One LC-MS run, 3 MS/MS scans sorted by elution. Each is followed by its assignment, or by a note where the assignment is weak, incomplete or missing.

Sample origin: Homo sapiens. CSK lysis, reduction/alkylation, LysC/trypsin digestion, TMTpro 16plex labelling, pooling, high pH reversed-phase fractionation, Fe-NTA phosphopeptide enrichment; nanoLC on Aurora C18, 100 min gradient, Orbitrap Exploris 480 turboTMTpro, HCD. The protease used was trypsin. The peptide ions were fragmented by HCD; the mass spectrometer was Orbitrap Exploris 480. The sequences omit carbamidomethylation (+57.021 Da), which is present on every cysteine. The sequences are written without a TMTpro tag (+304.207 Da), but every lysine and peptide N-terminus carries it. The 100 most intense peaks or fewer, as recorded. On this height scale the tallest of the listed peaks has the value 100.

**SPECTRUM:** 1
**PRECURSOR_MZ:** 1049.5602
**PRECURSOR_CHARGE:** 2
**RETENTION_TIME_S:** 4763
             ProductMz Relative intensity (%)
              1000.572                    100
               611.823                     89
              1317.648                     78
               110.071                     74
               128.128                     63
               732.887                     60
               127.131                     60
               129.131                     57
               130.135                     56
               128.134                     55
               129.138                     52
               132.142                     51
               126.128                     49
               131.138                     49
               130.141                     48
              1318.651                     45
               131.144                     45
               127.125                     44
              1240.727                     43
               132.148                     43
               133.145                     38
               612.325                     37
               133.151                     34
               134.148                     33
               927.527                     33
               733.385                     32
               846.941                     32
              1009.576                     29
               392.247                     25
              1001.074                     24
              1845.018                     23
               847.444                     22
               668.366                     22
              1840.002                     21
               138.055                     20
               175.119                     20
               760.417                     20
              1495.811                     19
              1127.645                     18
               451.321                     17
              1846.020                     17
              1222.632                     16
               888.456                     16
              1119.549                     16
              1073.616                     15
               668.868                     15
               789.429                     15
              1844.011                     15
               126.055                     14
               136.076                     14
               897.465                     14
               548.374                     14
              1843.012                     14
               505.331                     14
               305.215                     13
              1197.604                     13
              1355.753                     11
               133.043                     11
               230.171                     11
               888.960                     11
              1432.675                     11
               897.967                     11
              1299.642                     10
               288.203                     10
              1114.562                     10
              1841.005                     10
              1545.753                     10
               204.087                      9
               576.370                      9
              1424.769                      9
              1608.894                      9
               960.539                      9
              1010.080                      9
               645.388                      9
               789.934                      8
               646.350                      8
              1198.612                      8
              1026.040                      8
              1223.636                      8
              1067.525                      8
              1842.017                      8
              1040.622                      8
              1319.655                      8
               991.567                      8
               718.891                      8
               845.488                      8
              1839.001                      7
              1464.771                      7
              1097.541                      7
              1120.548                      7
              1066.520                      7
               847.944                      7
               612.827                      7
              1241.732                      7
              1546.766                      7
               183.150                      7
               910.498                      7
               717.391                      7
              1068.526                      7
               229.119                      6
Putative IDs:
1) SIAS[+79.9663]DISLPIATQELR (99%)
Mods: phosphorylation on S4
Bond coverage: 11 of 15
Order taken from the database: S7-L8, P9-I10, T12-E14
Peaks accounted for: 1000.572 (precursor-H3PO4²⁺) | 128.128 (tag reporter) | 127.131 (tag reporter) | 129.131 (tag reporter) | 130.135 (tag reporter) | 128.134 (tag reporter) | 129.138 (tag reporter) | 132.142 (tag reporter) | 126.128 (tag reporter) | 131.138 (tag reporter) | 130.141 (tag reporter) | 131.144 (tag reporter) | 127.125 (tag reporter) | 1240.727 (y11) | 132.148 (tag reporter) | 133.145 (tag reporter) | 133.151 (tag reporter) | 134.148 (tag reporter) | 927.527 (y8) | 392.247 (b1) | 1001.074 (precursor-H3PO4²⁺ isotope) | 175.119 (y1) | 760.417 (b5-H3PO4) | 1495.811 (y14-H3PO4) | 1127.645 (y10) | 1073.616 (b8-H3PO4) | 548.374 (a3) | 505.331 (b2) | 305.215 (tag ion) | 1355.753 (y12) | 288.203 (y2) | 576.370 (b3) | 1424.769 (y13-H3PO4) | 1608.894 (y15-H3PO4) | 960.539 (b7-H3PO4) | 645.388 (b4-H3PO4) | 646.350 (y5) | 1241.732 (y11 isotope) | 910.498 (y8-NH3) | 717.391 (y6)

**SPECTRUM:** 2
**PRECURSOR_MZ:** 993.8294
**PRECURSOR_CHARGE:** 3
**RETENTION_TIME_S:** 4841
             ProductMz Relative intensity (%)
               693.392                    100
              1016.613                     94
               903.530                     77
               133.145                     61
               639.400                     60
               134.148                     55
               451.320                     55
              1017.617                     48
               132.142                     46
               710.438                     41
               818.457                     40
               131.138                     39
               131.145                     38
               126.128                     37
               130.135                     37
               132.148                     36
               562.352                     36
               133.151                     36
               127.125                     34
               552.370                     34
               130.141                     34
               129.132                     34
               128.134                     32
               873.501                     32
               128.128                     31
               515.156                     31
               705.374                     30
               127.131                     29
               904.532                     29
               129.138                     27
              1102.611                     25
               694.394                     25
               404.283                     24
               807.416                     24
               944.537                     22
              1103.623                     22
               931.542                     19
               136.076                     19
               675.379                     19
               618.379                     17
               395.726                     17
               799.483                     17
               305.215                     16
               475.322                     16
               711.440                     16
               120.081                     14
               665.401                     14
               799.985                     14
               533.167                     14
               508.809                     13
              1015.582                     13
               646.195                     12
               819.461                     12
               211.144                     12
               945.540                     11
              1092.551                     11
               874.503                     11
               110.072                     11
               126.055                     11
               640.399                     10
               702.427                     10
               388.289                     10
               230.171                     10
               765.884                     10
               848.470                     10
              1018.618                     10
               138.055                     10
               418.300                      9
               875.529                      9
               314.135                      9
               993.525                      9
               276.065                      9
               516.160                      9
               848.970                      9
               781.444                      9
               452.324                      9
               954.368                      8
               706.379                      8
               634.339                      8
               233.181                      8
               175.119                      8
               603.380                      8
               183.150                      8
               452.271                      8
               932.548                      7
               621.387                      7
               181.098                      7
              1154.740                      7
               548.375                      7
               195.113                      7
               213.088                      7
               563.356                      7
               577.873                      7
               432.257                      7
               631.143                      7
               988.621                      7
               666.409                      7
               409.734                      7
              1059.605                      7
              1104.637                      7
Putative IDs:
1) VASMPLISS[+79.9663]TCDMVSAAYASTK as its M+1 isotope (60%)
2) VASMPLIS[+79.9663]STCDMVSAAYASTK as its M+1 isotope (20%)
3) VASMPLISST[+79.9663]CDMVSAAYASTK as its M+1 isotope (20%)
Too few site-determining ions to place the modification firmly.
Peaks accounted for, assuming the first: 693.392 (b4) | 1016.613 (b7) | 903.530 (b6) | 133.145 (tag reporter) | 639.400 (y3) | 134.148 (tag reporter) | 451.320 (y1) | 1017.617 (b7 isotope) | 132.142 (tag reporter) | 710.438 (y4) | 131.138 (tag reporter) | 131.145 (tag reporter) | 126.128 (tag reporter) | 130.135 (tag reporter) | 132.148 (tag reporter) | 562.352 (b3) | 133.151 (tag reporter) | 127.125 (tag reporter) | 552.370 (y2) | 130.141 (tag reporter) | 129.132 (tag reporter) | 128.134 (tag reporter) | 873.501 (y5) | 128.128 (tag reporter) | 127.131 (tag reporter) | 904.532 (b6 isotope) | 129.138 (tag reporter) | 1102.611 (y8) | 694.394 (b4 isotope) | 404.283 (b1) | 944.537 (y6) | 1103.623 (y8 isotope) | 136.076 (immonium Y) | 675.379 (b4-H2O) | 305.215 (tag ion) | 475.322 (b2) | 711.440 (y4 isotope) | 665.401 (a4) | 1015.582 (y7) | 211.144 (internal PL) | 945.540 (y6 isotope) | 874.503 (y5 isotope) | 640.399 (y3 isotope) | 1018.618 (b7 2nd isotope) | 276.065 (internal CD) | 452.324 (y1 isotope) | 183.150 (internal PL-CO) | 621.387 (y3-H2O) | 563.356 (b3 isotope) | 988.621 (a7) | 666.409 (a4 isotope)

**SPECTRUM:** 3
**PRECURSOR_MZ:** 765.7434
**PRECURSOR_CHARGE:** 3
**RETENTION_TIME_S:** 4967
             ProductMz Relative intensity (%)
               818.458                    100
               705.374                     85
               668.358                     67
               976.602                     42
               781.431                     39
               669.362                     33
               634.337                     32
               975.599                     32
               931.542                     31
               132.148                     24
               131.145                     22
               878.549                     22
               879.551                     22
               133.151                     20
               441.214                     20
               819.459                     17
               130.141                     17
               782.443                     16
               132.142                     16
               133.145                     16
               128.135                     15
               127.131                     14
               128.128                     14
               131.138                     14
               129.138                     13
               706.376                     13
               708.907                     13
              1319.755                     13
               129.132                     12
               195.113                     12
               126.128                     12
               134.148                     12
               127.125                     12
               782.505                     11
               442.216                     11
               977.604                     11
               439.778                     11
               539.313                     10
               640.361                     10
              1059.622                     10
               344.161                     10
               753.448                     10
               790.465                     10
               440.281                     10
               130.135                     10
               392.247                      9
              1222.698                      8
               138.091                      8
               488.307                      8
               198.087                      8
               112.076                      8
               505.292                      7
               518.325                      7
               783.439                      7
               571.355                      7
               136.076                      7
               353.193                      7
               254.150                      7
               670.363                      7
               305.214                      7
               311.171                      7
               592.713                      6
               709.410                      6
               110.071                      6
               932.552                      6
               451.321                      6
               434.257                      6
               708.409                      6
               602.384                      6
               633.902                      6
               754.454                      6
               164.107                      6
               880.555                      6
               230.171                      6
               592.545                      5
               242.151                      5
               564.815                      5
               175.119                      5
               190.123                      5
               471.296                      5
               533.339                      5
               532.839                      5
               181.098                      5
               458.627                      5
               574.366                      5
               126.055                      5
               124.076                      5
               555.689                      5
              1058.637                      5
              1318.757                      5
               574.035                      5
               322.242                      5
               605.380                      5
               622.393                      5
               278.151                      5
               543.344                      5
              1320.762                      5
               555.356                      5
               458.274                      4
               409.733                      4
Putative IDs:
1) SFELPPYT[+79.9663]PPPILSPVR as its M+1 isotope (85%)
Mods: phosphorylation on T8
Bond coverage: 9 of 16
Order taken from the database: P5-T8, P10-I12, S14-V16
Peaks accounted for: 668.358 (b3) | 976.602 (y9 isotope) | 781.431 (b4) | 669.362 (b3 isotope) | 975.599 (y9) | 132.148 (tag reporter) | 131.145 (tag reporter) | 878.549 (y8) | 879.551 (y8 isotope) | 133.151 (tag reporter) | 130.141 (tag reporter) | 132.142 (tag reporter) | 133.145 (tag reporter) | 128.135 (tag reporter) | 127.131 (tag reporter) | 128.128 (tag reporter) | 131.138 (tag reporter) | 129.138 (tag reporter) | 708.907 (y13-H3PO4²⁺ isotope) | 1319.755 (y12-H3PO4 isotope) | 129.132 (tag reporter) | 126.128 (tag reporter) | 134.148 (tag reporter) | 127.125 (tag reporter) | 977.604 (y9 2nd isotope) | 439.778 (y8²⁺) | 539.313 (b2) | 640.361 (a3) | 753.448 (a4) | 440.281 (y8²⁺ isotope) | 130.135 (tag reporter) | 392.247 (b1) | 488.307 (y9²⁺) | 571.355 (y5) | 136.076 (immonium Y) | 670.363 (b3 2nd isotope) | 305.214 (tag ion) | 709.410 (y13-H3PO4²⁺ 2nd isotope) | 708.409 (y13-H3PO4²⁺) | 754.454 (a4 isotope) | 880.555 (y8 2nd isotope) | 175.119 (y1) | 1058.637 (y10-H3PO4) | 1318.757 (y12-H3PO4) | 1320.762 (y12-H3PO4 2nd isotope) | 458.274 (y4)